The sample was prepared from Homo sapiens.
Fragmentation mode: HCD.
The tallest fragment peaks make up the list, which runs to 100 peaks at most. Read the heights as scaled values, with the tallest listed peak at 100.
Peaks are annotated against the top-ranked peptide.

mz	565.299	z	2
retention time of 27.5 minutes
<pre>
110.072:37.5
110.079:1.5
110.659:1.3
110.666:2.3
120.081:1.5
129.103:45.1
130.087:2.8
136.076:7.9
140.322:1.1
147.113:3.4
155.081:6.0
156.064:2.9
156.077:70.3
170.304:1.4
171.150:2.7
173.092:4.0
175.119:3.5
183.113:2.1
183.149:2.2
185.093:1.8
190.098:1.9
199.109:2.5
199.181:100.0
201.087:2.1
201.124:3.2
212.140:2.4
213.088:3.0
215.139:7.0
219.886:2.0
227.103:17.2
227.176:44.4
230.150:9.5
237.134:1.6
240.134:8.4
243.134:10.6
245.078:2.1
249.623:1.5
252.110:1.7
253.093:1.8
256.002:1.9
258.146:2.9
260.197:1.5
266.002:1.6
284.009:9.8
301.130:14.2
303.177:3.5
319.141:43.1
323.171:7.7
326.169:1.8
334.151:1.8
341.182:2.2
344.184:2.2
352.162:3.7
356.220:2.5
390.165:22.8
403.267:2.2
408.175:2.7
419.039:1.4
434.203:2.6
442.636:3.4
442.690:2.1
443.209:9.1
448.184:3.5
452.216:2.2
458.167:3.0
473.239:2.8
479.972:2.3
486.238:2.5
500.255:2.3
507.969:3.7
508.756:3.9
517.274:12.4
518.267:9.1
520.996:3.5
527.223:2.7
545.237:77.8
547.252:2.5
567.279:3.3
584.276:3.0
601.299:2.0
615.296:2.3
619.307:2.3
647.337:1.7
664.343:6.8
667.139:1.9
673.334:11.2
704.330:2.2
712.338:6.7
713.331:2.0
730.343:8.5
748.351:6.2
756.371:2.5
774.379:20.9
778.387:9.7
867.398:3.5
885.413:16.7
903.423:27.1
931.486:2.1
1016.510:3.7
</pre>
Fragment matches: 199.181: a2 | 545.237: y4 | 156.077: y1 | 227.176: b2 | 319.141: y2 | 110.072: imm. H | 903.423: y7 | 390.165: int PEY | 774.379: y6 | 227.103: int PE | 885.413: y7-H2O | 301.130: y2-H2O | 673.334: y5 | 243.134: int LE | 230.150: int TK | 443.209: y7-H2O^2 | 136.076: imm. Y | 215.139: int LE-CO | 508.756: y8^2 | 1016.510: y8 | 448.184: y3 | 527.223: y4-H2O | 356.220: b3 | 199.109: int PE-CO | 756.371: y6-H2O | 212.140: int TK-H2O | 344.184: int LET | 452.216: y7^2
Hits:
1) LLETKPEYH 99%
Modifications: none
Formula: C52H80N12O16
Theoretical neutral mass: 1128.5815 Da
Explained intensity: 68%
Backbone bonds with an ion: 8 of 8
Protein: KICSTOR complex protein ITFG2 (ITFG2, Q969R8)
Taxon: Homo sapiens
Measured neutral mass: 1128.583 Da
Stretches of unproven order: none